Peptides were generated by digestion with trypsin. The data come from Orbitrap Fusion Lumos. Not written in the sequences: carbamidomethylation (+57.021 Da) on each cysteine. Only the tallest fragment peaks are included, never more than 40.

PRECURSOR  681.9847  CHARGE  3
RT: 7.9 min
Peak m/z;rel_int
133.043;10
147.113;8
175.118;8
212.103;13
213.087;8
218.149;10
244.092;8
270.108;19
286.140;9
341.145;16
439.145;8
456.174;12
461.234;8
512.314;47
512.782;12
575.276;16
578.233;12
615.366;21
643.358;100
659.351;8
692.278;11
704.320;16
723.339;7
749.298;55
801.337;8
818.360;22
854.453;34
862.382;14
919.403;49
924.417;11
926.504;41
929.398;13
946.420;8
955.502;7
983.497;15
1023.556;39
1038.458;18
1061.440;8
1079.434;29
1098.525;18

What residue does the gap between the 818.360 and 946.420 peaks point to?
Subtraction gives 128.060, which matches the residue mass of glutamine (Q) (128.059).

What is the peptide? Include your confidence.
LRLEMPNEDQNENNEAK (prob. 99%)

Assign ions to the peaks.
* 147.113 = y(1) +K
* 218.149 = y(2) +A
* 461.234 = y(4) +NE
* 575.276 = y(5) +N
* 704.320 = y(6) +E
* 818.360 = y(7) +N
* 946.420 = y(8) +Q
* 1061.440 = y(9) +D
* 512.314 = b(4)
* 643.358 = b(5) +M
* 854.453 = b(7) +PN
* 983.497 = b(8) +E
* 1098.525 = b(9) +D
* 801.337 = y(7)-NH3
* 929.398 = y(8)-NH3
* 615.366 = a(5)
* 955.502 = a(8)
* 212.103 = PN internal
* 244.092 = NE internal
* 341.145 = PNE internal
* 456.174 = PNED internal
Likely also present: DGLCGLGNGCADR [z=2] - y(1) 175.118, b(3) 286.140, y(5) 578.233, y(6) 692.278, y(7) 749.298, y(8) 862.382, y(9) 919.403, y(10) 1079.434